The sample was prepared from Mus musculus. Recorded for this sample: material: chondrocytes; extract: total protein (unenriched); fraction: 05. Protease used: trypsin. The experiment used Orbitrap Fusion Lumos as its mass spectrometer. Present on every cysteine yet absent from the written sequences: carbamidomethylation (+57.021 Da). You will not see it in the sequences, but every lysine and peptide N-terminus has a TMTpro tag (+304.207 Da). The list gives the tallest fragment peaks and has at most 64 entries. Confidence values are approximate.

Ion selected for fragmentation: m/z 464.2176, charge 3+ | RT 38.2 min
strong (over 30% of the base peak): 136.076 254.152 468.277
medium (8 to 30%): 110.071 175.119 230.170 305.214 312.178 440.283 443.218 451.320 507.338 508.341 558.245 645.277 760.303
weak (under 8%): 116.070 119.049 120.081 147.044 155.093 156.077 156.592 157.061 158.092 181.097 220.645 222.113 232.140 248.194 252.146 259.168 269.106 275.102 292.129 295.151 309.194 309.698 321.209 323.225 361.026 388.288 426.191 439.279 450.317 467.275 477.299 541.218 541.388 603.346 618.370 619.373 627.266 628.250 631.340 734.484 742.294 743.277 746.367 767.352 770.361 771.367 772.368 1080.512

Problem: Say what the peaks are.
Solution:
110.07 → immonium H
136.08 → immonium Y
156.59 → y2++
158.09 → y1-NH3
175.12 → y1
222.11 → y3++
269.11 → internal MH
295.15 → y2-NH3
305.21 → tag ion
312.18 → y2
426.19 → y3-NH3
440.28 → a1
443.22 → y3
468.28 → b1
541.22 → y4-NH3
558.25 → y4
603.35 → a2
627.27 → y5-H2O
628.25 → y5-NH3
631.34 → b2
645.28 → y5
742.29 → y6-H2O
743.28 → y6-NH3
746.37 → b3
760.30 → y6

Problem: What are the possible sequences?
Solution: YYN(+0.98)SDMHR
Conf.: confident, 99%